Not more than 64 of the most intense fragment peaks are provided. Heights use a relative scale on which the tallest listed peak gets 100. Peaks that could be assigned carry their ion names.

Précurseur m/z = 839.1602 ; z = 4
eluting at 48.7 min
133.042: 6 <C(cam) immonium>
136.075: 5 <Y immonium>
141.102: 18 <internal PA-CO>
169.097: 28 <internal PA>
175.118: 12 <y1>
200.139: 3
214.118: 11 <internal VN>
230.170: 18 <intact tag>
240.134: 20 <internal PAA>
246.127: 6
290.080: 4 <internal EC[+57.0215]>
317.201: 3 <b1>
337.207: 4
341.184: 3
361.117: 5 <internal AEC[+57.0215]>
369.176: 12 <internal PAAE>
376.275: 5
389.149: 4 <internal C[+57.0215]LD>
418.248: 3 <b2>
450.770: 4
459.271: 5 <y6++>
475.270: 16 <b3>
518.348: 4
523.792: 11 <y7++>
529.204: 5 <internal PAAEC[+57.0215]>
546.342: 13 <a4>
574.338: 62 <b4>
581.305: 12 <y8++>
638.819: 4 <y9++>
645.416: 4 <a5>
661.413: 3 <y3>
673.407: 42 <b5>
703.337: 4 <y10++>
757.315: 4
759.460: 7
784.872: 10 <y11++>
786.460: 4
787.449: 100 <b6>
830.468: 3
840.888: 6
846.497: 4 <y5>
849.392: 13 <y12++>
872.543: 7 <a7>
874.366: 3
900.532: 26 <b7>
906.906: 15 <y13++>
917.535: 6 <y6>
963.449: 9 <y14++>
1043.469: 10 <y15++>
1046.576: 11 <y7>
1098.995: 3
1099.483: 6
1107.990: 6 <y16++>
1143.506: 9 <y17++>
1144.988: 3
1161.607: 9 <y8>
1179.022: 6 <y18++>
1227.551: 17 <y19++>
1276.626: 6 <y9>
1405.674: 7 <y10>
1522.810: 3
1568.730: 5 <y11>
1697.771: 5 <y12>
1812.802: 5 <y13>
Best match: [+229.1629]-STGVVNIPAAEC[+57.0215]LDEYEDDEAGQK[+229.1629]ER
Estimated confidence: near certain
Cleavages seen: 23 of 25
Protein's organism: Homo sapiens
Neutral mass: 3352.612 Da
Residues the ladder does not order: G22-Q23, K24-E25

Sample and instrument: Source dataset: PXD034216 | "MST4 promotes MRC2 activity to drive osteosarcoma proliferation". The origin of the sample is Homo sapiens. Conditions of this sample: strain: SaOS-2; material: osteosarcoma cells; tmt mix: MST4 overexpression and empty vector control, three replicates each. Protein digestion was performed with trypsin. MS instrument: Orbitrap Fusion | fragmentation: HCD.